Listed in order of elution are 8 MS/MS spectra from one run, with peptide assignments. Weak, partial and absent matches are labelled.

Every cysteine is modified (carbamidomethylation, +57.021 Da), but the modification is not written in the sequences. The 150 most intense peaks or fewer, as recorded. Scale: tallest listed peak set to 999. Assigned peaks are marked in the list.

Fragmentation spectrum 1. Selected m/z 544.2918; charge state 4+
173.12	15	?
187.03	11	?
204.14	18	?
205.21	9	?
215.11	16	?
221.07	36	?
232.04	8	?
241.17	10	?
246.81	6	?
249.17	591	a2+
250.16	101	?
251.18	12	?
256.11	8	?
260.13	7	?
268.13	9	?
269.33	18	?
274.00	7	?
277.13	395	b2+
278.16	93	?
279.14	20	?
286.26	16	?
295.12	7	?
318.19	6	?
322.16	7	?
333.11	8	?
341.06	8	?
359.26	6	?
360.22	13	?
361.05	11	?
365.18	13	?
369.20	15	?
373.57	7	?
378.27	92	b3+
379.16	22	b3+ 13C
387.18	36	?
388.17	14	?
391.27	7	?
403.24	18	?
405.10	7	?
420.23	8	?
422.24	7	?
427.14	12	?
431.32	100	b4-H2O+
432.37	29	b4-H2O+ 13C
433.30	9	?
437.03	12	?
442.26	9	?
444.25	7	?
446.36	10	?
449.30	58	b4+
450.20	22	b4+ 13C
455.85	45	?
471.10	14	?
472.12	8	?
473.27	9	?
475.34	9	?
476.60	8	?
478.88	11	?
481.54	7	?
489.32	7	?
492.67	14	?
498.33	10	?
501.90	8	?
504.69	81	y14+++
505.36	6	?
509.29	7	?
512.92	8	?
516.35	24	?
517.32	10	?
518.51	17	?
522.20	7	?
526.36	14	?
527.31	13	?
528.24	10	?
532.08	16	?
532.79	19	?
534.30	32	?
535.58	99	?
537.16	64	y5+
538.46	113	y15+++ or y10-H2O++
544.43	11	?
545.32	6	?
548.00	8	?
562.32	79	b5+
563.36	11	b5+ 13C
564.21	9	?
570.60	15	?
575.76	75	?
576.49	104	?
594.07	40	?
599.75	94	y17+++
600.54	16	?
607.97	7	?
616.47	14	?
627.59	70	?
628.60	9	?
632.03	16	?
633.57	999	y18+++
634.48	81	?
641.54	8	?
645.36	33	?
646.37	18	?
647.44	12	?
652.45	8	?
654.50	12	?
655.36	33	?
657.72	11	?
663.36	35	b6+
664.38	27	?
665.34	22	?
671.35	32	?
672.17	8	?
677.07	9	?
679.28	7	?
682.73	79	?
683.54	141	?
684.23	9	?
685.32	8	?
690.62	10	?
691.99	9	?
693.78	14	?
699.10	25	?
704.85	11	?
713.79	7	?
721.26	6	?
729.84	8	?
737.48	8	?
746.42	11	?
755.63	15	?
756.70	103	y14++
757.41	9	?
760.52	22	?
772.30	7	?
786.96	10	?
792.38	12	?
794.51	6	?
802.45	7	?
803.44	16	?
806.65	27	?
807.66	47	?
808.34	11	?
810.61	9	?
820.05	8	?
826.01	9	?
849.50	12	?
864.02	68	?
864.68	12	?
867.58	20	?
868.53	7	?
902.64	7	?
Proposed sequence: YITALTFGN(+0.98)VHGAYKPGHVK
Probability: 90%

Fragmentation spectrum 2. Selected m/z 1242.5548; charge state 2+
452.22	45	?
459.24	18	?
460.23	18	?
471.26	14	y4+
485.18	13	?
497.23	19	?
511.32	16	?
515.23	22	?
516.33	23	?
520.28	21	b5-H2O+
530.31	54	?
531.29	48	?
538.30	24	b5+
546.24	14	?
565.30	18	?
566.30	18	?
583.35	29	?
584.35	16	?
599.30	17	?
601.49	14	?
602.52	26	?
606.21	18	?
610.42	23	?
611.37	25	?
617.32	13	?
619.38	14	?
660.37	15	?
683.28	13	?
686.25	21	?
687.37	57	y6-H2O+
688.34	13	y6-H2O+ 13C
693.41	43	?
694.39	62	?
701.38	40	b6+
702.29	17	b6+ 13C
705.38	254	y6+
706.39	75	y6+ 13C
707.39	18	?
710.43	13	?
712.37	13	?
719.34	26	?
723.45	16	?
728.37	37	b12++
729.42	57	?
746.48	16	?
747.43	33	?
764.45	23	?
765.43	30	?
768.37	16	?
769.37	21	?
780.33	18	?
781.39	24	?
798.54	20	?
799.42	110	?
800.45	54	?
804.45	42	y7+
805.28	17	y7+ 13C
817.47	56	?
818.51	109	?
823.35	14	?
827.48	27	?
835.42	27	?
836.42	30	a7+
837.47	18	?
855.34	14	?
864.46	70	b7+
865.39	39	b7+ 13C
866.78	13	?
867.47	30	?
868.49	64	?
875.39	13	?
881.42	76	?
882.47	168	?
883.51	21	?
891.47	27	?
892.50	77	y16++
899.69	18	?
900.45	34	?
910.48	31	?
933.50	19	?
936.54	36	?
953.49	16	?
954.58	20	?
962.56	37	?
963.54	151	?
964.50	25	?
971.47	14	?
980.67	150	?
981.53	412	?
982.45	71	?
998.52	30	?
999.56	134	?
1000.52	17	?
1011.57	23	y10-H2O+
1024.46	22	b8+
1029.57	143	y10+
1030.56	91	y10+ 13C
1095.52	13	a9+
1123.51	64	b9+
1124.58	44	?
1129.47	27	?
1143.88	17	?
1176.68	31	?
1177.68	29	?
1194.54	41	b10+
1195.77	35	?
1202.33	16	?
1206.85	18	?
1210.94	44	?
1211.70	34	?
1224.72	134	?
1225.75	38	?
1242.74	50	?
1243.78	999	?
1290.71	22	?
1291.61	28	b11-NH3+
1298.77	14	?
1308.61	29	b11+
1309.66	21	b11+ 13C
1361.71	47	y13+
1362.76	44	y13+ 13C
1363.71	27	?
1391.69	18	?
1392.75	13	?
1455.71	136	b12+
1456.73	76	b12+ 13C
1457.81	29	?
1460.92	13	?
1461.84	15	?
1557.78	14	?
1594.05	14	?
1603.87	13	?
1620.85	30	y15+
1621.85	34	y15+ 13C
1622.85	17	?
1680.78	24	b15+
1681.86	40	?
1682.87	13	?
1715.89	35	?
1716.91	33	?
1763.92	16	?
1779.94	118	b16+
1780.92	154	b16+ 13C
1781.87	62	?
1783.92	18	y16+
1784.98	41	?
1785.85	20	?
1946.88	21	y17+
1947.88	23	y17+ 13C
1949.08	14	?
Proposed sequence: VHDSVYYCVANM(+15.99)PGAVPHTSTY
Probability: 99%

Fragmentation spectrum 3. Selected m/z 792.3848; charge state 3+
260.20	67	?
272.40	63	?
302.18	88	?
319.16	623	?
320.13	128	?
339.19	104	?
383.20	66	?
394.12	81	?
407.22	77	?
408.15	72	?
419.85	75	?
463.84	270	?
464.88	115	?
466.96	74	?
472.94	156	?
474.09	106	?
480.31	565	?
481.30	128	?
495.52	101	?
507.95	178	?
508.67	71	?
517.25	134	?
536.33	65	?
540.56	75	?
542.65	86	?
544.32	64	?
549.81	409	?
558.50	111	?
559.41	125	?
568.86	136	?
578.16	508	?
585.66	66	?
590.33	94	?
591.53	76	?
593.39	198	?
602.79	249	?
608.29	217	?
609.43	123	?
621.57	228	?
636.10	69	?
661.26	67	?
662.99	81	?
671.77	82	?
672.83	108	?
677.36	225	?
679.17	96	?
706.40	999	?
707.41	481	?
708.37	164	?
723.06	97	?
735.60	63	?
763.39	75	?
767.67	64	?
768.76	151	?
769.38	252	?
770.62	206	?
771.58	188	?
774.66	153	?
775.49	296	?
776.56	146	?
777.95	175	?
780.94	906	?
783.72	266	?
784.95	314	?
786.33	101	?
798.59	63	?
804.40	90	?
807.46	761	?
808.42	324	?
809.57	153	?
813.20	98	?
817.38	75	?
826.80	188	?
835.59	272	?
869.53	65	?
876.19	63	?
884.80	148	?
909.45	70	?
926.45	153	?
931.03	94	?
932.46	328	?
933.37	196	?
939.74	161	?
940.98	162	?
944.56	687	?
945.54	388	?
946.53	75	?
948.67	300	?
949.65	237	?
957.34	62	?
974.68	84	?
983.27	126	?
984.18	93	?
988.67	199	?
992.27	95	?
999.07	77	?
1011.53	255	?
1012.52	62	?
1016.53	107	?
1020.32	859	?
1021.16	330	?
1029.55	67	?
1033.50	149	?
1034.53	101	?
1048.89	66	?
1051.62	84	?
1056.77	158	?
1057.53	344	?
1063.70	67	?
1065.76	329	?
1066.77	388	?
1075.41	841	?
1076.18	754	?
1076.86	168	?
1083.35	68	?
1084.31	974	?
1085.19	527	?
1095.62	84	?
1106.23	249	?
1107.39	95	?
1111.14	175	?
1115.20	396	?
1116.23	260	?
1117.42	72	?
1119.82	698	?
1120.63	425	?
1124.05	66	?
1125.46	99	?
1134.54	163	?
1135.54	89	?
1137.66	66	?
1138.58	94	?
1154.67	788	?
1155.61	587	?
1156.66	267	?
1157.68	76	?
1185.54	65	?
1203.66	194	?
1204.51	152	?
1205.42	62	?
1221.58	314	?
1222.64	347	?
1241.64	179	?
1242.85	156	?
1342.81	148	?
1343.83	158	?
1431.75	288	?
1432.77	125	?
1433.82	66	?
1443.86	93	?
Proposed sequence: no reliable match

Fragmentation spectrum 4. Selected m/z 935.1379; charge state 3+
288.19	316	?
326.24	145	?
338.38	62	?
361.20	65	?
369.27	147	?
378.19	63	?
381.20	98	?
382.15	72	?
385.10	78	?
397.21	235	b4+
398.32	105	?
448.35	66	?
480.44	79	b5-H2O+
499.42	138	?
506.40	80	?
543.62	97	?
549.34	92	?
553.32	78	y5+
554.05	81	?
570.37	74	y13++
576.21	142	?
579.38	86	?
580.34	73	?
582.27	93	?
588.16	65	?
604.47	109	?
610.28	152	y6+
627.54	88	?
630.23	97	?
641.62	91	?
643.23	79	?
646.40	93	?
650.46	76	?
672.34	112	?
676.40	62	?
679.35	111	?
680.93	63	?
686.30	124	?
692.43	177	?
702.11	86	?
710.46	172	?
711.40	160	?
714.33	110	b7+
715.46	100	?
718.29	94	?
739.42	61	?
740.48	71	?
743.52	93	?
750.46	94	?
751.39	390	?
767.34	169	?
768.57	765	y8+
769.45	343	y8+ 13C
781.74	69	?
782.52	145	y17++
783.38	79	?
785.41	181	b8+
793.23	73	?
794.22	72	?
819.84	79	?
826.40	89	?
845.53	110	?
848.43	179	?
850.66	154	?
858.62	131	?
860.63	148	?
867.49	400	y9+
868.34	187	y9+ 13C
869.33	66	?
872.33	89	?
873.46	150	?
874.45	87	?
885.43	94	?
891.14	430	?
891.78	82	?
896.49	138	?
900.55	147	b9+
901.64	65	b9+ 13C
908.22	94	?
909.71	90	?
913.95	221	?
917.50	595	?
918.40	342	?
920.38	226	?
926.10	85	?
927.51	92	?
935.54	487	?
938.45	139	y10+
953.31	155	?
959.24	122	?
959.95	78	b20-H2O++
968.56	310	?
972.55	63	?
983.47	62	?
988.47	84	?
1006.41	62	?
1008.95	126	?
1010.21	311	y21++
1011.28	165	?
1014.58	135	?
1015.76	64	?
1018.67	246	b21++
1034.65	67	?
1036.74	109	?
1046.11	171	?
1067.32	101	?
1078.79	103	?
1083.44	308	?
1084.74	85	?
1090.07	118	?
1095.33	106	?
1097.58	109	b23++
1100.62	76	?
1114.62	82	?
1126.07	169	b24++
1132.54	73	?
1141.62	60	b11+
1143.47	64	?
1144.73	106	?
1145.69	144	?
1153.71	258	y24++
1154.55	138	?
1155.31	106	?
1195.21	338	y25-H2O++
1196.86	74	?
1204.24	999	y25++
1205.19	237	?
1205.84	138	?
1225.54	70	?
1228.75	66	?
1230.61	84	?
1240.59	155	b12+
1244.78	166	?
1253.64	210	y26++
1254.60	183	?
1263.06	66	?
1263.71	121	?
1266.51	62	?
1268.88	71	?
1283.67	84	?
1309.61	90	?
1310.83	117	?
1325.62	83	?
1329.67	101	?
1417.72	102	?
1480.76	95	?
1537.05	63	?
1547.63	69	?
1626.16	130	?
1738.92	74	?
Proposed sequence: IALVTDTADLQVQ(+0.98)THGGGSAVGTGGM(+15.99)TTK
Probability: 40%

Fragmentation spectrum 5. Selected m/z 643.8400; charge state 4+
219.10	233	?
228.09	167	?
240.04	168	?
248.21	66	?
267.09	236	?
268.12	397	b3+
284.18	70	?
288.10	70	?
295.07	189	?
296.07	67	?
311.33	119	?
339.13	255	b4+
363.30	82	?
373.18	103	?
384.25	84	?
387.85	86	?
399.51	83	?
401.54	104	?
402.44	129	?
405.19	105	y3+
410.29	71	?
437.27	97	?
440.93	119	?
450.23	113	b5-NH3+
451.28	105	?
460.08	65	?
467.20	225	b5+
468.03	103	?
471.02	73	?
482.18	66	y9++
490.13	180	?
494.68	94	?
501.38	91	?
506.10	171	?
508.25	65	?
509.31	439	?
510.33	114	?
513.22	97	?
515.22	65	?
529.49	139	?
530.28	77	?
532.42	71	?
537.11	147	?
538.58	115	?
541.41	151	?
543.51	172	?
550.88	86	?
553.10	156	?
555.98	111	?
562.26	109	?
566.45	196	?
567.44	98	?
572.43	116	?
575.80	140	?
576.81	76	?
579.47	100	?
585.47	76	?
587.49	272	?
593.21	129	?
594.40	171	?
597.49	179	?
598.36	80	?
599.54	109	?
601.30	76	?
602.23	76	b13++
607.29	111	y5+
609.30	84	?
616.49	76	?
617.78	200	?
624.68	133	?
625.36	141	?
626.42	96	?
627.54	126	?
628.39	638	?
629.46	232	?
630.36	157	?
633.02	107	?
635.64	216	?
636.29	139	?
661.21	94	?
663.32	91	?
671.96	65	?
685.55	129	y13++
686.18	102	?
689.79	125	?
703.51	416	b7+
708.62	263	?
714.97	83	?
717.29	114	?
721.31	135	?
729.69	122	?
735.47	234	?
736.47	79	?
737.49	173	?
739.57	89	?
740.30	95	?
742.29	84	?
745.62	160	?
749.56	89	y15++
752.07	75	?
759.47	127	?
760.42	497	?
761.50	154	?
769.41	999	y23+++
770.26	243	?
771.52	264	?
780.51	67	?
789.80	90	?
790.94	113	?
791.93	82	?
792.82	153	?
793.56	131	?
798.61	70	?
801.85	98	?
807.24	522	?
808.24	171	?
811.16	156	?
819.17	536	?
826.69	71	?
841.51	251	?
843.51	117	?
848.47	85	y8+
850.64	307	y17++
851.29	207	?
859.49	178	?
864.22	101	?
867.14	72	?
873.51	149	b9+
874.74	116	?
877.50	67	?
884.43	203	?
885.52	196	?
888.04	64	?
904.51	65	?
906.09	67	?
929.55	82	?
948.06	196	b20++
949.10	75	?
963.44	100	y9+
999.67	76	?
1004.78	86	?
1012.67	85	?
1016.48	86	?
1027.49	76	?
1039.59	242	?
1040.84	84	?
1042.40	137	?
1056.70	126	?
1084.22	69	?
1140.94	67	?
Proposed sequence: GPIAQVHVAN(+0.98)SGAVLGHDLGATTMVR
Probability: 85%

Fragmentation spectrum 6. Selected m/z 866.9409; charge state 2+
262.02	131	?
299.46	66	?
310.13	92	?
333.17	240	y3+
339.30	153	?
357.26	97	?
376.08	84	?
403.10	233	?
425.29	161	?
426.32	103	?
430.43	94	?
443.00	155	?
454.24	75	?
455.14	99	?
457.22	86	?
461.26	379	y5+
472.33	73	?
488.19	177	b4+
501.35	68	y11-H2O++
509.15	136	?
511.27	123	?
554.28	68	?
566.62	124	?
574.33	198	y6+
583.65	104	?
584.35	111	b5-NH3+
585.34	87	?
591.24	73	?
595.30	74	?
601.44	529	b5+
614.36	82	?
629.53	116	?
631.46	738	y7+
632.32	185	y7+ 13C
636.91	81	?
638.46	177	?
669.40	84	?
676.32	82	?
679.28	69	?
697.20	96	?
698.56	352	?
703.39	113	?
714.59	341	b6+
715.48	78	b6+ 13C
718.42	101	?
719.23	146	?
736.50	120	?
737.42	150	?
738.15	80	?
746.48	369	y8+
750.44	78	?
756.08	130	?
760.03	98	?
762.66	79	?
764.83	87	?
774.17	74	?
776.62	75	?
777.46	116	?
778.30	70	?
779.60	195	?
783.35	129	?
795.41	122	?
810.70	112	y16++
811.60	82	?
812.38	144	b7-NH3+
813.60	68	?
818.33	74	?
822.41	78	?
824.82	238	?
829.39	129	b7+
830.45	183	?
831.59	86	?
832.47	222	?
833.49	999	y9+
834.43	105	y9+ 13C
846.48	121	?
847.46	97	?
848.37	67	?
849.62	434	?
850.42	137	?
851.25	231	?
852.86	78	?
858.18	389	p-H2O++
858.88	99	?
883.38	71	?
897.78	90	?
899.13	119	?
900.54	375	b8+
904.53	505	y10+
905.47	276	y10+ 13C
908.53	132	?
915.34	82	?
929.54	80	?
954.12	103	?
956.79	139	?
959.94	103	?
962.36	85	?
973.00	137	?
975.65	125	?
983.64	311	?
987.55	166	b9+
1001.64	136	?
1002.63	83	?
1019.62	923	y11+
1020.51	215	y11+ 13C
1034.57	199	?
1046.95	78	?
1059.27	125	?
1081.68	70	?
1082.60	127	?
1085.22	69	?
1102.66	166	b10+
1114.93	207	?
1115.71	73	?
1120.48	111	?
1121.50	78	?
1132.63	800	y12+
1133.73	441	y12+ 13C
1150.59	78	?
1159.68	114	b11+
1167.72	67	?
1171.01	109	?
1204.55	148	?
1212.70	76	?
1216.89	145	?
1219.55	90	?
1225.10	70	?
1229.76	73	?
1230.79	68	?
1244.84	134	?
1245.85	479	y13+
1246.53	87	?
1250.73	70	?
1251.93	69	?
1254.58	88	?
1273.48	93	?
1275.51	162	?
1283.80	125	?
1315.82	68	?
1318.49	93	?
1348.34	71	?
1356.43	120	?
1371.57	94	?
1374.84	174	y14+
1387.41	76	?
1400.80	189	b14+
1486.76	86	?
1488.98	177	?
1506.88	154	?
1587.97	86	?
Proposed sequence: LMNEILDASN(+0.98)GLGASVK
Probability: 99%

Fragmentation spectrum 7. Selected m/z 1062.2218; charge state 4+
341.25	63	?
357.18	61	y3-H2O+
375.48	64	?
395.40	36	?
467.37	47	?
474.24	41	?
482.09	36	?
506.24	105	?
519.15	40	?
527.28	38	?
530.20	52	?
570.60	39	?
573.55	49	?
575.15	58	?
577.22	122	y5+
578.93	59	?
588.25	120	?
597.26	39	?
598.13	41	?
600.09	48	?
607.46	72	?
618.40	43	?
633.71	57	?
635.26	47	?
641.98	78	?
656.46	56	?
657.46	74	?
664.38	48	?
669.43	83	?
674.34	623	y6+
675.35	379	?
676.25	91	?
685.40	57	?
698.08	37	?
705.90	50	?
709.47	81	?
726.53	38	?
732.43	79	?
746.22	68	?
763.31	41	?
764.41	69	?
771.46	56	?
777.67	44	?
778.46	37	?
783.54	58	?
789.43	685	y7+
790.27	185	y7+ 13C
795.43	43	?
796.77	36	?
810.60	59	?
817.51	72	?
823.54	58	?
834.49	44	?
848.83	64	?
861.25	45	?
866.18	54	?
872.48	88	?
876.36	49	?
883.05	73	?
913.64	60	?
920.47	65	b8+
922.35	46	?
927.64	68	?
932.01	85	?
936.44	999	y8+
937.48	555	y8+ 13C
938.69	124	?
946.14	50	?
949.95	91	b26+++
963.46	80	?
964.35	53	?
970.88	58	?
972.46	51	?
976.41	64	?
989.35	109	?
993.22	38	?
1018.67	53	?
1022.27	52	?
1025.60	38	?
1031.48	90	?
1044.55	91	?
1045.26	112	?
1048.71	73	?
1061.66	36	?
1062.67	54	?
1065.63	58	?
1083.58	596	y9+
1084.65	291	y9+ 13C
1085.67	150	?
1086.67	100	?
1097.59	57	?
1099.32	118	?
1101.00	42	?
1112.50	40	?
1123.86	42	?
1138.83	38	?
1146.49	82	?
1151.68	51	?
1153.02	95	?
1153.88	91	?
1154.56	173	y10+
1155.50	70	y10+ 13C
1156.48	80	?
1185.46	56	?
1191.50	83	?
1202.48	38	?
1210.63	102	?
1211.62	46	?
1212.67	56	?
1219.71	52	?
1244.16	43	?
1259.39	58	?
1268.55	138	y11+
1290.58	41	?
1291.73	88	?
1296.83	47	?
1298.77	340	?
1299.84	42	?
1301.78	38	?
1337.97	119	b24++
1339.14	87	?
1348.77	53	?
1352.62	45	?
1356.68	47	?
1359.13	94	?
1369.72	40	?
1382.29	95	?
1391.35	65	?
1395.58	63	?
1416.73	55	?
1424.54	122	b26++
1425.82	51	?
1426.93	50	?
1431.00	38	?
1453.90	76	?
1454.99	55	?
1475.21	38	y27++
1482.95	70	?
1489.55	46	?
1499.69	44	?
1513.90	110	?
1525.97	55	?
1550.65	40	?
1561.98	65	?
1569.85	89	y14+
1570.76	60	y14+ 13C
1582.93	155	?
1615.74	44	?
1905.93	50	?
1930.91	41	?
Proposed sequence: ATFMPKPFSQCPGSGMHTHVSLFEGDENAFFDPSDEAR via the M+2 peak
Probability: 65%
Other contenders: ATFMPKPFSQ(+0.98)CPGSGMHTHVSLFEGDENAFFDPSDEAR via the M+1 peak 20%

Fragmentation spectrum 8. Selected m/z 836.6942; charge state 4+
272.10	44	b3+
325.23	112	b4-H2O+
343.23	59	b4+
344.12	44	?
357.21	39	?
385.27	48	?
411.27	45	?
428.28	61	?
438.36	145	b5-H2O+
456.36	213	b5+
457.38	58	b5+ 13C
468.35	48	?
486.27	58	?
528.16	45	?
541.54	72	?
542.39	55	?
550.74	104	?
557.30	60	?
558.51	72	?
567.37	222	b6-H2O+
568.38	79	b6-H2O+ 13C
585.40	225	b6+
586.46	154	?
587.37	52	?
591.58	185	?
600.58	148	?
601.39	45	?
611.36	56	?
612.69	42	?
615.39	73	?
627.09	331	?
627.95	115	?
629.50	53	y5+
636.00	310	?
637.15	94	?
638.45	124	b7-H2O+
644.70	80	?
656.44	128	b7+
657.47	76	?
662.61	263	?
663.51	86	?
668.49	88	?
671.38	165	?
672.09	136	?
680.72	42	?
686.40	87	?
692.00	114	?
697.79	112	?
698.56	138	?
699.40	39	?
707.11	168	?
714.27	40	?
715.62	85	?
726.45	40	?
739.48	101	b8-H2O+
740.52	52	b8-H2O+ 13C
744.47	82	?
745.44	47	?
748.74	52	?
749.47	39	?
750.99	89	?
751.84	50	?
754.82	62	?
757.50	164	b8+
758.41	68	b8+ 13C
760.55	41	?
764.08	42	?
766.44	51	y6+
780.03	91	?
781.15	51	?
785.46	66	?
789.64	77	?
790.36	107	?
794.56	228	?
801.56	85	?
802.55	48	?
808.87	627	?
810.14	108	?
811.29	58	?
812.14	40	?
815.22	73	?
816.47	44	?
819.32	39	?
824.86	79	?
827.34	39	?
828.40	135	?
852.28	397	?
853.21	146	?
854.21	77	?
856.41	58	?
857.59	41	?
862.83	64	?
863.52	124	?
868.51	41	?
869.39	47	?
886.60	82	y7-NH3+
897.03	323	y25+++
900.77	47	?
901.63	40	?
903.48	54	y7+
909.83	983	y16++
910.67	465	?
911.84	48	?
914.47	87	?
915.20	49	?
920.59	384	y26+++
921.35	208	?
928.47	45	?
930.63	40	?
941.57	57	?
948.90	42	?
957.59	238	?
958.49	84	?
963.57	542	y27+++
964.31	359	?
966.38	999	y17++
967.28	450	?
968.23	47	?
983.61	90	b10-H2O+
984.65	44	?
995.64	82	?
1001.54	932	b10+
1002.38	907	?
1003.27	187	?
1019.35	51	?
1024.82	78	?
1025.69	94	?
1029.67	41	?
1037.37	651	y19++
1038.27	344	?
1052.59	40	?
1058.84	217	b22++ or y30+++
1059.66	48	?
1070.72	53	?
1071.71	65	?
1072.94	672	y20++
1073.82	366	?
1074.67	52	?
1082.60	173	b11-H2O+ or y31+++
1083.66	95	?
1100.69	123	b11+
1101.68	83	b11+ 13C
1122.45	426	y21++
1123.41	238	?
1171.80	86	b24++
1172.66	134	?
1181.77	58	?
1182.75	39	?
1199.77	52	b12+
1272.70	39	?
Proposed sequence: VATALEATDEVVAAAIDSGAQ(+0.98)MLLVHHPLLMR
Probability: 55%
Other contenders: VATALEATDEVVAAAIDSGAQMLLVHHPLLMR via the M+1 peak 10%

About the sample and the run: Species of origin: Cutibacterium granulosum DSM 20700. Digest: trypsin. Acquisition details: instrument Orbitrap Fusion Lumos, fragmentation CID. The fragment scans are low resolution (about ±0.5 m/z).